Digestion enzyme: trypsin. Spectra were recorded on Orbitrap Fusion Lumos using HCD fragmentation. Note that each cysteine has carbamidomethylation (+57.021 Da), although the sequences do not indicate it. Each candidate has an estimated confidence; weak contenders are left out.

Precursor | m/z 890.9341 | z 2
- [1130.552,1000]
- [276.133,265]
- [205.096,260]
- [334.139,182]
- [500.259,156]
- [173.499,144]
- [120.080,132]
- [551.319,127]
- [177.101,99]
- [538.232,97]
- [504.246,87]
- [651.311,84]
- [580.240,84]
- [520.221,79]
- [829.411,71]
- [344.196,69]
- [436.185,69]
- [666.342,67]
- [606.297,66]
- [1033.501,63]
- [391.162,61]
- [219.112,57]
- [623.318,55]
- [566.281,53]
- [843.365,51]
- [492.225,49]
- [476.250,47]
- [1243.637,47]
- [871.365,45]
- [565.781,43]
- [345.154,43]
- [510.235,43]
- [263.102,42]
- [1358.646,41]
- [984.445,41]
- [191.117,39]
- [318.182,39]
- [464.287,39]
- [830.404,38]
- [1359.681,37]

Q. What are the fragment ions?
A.
  464.287 y4
  551.319 y5
  666.342 y6
  829.411 y7
  1033.501 y9
  1130.552 y10
  565.781 y10++
  1243.637 y11
  1358.646 y12
  205.096 b2
  276.133 b3
  538.232 b5
  651.311 b6
  520.221 b5-H2O
  177.101 a2
  510.235 a5
  623.318 a6
  191.117 int FA-CO
  219.112 int FA
  263.102 int FD
  318.182 int GFL
  334.139 int AFD
  580.240 int PGFYD
  120.080 imm(F)
  566.281 y10++ 13C

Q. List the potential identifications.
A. GFAFDIPGFYDSGFLK
Certainty: 0.99

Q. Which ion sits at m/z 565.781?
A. m/z: 565.781 | Ion: y10++ | Description: the last 10 residues (PGFYDSGFLK), charge 2+

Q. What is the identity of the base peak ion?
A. You are looking at y10 at m/z 1130.552, which corresponds to the last 10 residues (PGFYDSGFLK), charge 1+.

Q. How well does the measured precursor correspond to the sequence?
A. Computed m/z 890.9327, giving +1.6 ppm error.